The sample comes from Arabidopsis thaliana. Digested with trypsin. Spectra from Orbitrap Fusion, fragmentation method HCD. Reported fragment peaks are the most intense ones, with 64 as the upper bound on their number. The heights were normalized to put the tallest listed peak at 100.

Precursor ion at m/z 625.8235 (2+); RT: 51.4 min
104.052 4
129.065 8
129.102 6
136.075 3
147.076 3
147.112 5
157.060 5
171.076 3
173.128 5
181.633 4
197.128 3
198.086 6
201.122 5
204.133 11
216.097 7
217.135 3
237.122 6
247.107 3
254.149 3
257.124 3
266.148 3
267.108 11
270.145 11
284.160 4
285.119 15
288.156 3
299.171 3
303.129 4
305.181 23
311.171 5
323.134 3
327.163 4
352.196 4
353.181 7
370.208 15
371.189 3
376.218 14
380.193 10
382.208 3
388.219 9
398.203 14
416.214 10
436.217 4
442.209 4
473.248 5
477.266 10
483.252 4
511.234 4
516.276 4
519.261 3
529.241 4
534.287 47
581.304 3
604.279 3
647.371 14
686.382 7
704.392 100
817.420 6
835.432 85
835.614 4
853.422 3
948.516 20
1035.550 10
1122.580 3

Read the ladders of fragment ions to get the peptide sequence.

The precursor at m/z 625.8235 with charge 2+ has a neutral mass of 1249.632 Da.

Stepping through the y ions from the C-terminus, beginning from water plus a proton (19.018):
y1 147.112: +128.094 = K
y2 204.133: +57.021 = G
y3 305.181: +101.048 = T
y4 376.218: +71.037 = A
y5 477.266: +101.048 = T
y6 534.287: +57.021 = G
y7 647.371: +113.084 = L/I
y8 704.392: +57.021 = G
y9 835.432: +131.040 = M
y10 948.516: +113.084 = L/I
y11 1035.550: +87.034 = S
y12 1122.580: +87.030 = S
From the end of the y ladder to the whole peptide (MH+): 128.06 = a gap that may be Q, or A + G (this step gives no order)

From a start of one proton (1.007), the b ions read from the N-terminal end:
b ion 129.065: +128.058 = a gap that may be Q, or A + G (this step gives no order)
b ion 216.097: +87.032 = S
b ion 303.129: +87.032 = S
b ion 416.214: +113.085 = L/I
b ion 604.279: +188.065 = a gap that may be G + M, or S + T (this step gives no order)

Reading, N- to C-terminus: (128.058 Da)SSLMGLGTATGK (unresolved stretches are given as masses). Any L could be I.

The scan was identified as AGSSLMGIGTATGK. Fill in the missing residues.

The gap of 128.058 is AG, calculated 128.059.
Total: 1249.634 Da calculated, 1249.632 Da from the precursor.

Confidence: very strong
Peak labels: y1 +K 147.112, y2 +G 204.133, y3 +T 305.181, y4 +A 376.218, y5 +T 477.266, y6 +G 534.287, y7 +I 647.371, y8 +G 704.392, y9 +M 835.432, y10 +L 948.516, y11 +S 1035.550, y12 +S 1122.580, b2 +AG 129.065, b3 +S 216.097, b4 +S 303.129, b5 +L 416.214, b7 +MG 604.279, y1-H2O 129.102, y3-NH3 288.156, y6-H2O 516.276, y8-H2O 686.382, y9-H2O 817.420, y13-H2O^2 581.304, b3-H2O 198.086, b4-H2O 285.119, b5-H2O 398.203, b6-H2O 529.241, a5 388.219, SL-CO internal 173.128, SL internal 201.122, immonium M 104.052